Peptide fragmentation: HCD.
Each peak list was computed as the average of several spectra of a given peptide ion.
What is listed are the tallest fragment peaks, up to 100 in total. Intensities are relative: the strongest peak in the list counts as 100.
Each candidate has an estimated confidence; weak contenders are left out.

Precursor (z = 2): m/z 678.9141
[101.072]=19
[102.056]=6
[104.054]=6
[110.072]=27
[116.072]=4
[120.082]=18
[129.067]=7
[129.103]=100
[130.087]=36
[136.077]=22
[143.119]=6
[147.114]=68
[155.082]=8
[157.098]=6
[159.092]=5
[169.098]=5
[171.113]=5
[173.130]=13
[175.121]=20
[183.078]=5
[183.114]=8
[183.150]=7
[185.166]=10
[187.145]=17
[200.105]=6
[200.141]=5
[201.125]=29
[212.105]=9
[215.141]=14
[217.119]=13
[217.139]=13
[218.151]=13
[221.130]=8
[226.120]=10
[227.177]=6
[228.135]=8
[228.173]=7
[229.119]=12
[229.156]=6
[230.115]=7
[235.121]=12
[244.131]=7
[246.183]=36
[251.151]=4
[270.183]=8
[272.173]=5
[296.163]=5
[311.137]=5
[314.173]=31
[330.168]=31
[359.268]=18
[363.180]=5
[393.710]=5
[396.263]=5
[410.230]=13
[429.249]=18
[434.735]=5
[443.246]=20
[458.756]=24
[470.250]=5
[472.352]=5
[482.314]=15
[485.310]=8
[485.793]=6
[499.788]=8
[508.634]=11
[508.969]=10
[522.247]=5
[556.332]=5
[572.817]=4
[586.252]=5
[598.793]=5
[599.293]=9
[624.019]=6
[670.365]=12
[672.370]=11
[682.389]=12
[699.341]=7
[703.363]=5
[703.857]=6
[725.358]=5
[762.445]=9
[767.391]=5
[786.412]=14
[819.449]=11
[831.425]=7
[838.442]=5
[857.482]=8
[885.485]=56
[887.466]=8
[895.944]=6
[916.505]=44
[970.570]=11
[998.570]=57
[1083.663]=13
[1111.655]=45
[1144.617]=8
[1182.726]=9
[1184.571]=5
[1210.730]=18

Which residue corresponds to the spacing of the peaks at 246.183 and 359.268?
Gap of 113.085 observed, consistent with residue mass 113.084 for leucine or isoleucine (L/I).

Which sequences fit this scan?
LSSRLDNVILVK
P(correct): 0.99

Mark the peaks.
* 129.103 = y1-H2O
* 130.087 = y1-NH3
* 147.114 = y1
* 173.130 = a2
* 183.114 = b2-H2O
* 201.125 = b2
* 228.173 = y2-H2O
* 229.156 = y2-NH3
* 246.183 = y2
* 359.268 = y3
* 393.710 = b7^2
* 434.735 = b8-NH3^2
* 443.246 = b8^2
* 472.352 = y4
* 499.788 = b9^2
* 556.332 = b10^2
* 672.370 = b6
* 786.412 = b7
* 857.482 = a8
* 885.485 = b8
* 970.570 = a9
* 998.570 = b9
* 1083.663 = a10
* 1111.655 = b10
* 1182.726 = a11
* 1210.730 = b11